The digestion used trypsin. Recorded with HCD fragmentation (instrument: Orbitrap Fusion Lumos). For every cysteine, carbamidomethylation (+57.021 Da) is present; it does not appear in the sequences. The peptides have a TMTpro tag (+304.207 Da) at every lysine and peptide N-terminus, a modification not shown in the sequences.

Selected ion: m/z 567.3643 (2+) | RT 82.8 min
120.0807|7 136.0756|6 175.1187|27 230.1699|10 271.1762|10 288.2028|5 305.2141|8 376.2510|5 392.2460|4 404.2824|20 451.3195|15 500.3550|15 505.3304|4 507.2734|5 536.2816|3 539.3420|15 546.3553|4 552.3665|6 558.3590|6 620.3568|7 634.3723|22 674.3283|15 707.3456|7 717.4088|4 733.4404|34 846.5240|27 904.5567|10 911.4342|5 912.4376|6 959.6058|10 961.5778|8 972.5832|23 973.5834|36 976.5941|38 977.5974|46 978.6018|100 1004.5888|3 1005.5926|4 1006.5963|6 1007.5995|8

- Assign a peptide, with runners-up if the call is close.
  SLEVILR
Confidence: 99%

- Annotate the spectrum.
  175.1187 y1
288.2028 y2
500.3550 y4
392.2460 b1
505.3304 b2
634.3723 b3
733.4404 b4
846.5240 b5
959.6058 b6
271.1762 y2-NH3
558.3590 precursor-H2O^2
305.2141 tag ion

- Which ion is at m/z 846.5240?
  The identity of the m/z 846.5240 peak is b5: the first 5 residues (SLEVI), charge 1+.